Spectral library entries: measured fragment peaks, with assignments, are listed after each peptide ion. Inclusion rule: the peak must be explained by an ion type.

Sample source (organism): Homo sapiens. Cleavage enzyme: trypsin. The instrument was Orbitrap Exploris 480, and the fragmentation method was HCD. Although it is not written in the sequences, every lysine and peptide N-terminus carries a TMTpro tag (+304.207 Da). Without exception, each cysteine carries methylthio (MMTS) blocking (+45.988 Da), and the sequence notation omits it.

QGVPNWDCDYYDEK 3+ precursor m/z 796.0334
136.076,83.0 (imm. Y)
157.098,6.8 (GV internal)
159.092,35.1 (imm. W)
212.103,26.6 (PN internal)
302.114,8.0 (WD internal)
305.214,30.4 (intact tag)
433.274,16.0 (b1)
451.320,25.0 (y1)
490.295,53.1 (b2)
513.209,8.9 (PNWD internal)
561.367,56.6 (a3)
580.362,22.3 (y2)
589.363,100.0 (b3)
695.390,32.8 (y3)
777.234,12.1 (PNWDCD internal)
800.456,17.2 (b5)
858.455,10.6 (y4)
P(correct): 99%

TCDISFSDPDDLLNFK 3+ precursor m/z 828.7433
120.081,100.0 (imm. F)
305.215,18.3 (intact tag)
328.115,90.9 (DPD internal)
451.320,48.1 (y1)
598.387,16.4 (y2)
670.287,72.6 (b3)
712.433,25.9 (y3)
783.369,15.0 (b4)
825.517,16.1 (y4)
852.389,33.3 (b5-H2O)
870.405,32.7 (b5)
1219.529,29.7 (b8)
P(correct): 99%

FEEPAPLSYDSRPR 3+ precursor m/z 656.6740
112.087,8.8 (imm. R-NH3)
120.081,42.7 (imm. F)
136.076,19.1 (imm. Y)
141.102,12.6 (PA-CO internal)
169.097,13.7 (PA internal)
175.119,31.8 (y1)
183.149,33.1 (PL-CO internal)
211.145,8.3 (PL internal)
255.145,11.7 (y2-NH3)
258.156,38.4 (y4²⁺)
259.093,7.3 (EE internal)
272.172,27.9 (y2)
305.215,27.3 (intact tag)
452.283,33.7 (b1)
497.295,7.2 (y4-H2O)
498.278,23.6 (y4-NH3)
515.306,38.3 (y4)
545.786,19.8 (y9²⁺)
581.326,57.9 (b2)
613.306,8.2 (y5-NH3)
629.831,8.7 (y11²⁺)
630.333,11.0 (y5)
682.374,20.0 (a3)
710.368,100.0 (b3)
776.369,8.2 (y6-NH3)
779.428,7.1 (a4)
807.421,11.1 (b4)
850.465,12.6 (a5)
863.400,24.7 (y7-NH3)
878.458,34.2 (b5)
880.425,17.3 (y7)
976.489,8.8 (y8-NH3)
993.512,7.4 (y8)
1072.557,9.2 (y9-H2O)
1073.540,24.9 (y9-NH3)
1090.566,10.8 (y9)
1091.568,11.3 (y9 13C)
1241.630,16.1 (y11-NH3)
1258.658,9.3 (y11)
P(correct): 99%

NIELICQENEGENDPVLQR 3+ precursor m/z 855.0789
112.087,2.6 (imm. R-NH3)
158.093,2.9 (y1-NH3)
169.134,7.6 (PV-CO internal)
175.119,21.2 (y1)
197.128,7.8 (PV internal)
213.088,2.9 (DP internal)
226.082,6.5 (EN-H2O internal)
242.150,2.4 (LQ internal)
244.093,5.2 (EN internal)
258.109,3.4 (QE internal)
278.063,11.3 (CQ internal)
286.152,4.3 (y2-NH3)
303.177,14.6 (y2)
305.215,5.0 (intact tag)
399.235,4.0 (y3-NH3)
416.262,11.6 (y3)
419.257,20.8 (b1)
504.346,5.0 (a2)
532.341,24.2 (b2)
595.356,6.8 (y5-NH3)
612.383,100.0 (y5)
633.390,6.1 (a3)
661.384,79.2 (b3)
710.381,2.6 (y6-NH3)
727.412,2.5 (y6)
746.474,6.9 (a4)
774.468,75.4 (b4)
841.451,8.4 (y7)
887.551,24.6 (b5)
970.494,3.2 (y8)
1027.517,16.1 (y9)
1036.550,5.5 (b6)
1138.548,2.2 (y10-H2O)
1156.560,4.5 (y10)
1270.608,5.7 (y11)
P(correct): 99%

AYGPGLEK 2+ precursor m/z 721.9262
136.076,14.7 (imm. Y)
212.104,8.8 (GPG internal)
305.215,100.0 (intact tag)
348.258,39.2 (a1)
376.252,92.7 (b1)
451.321,62.6 (y1)
511.321,18.9 (a2)
539.316,41.3 (b2)
580.364,32.0 (y2)
596.338,30.7 (b3)
693.446,9.5 (y3)
750.414,21.9 (b5)
750.466,10.6 (y4)
835.501,15.5 (a6)
847.522,37.3 (y5)
863.496,10.9 (b6)
904.542,31.6 (y6)
992.542,13.7 (b7)
1067.603,11.9 (y7)
P(correct): 99%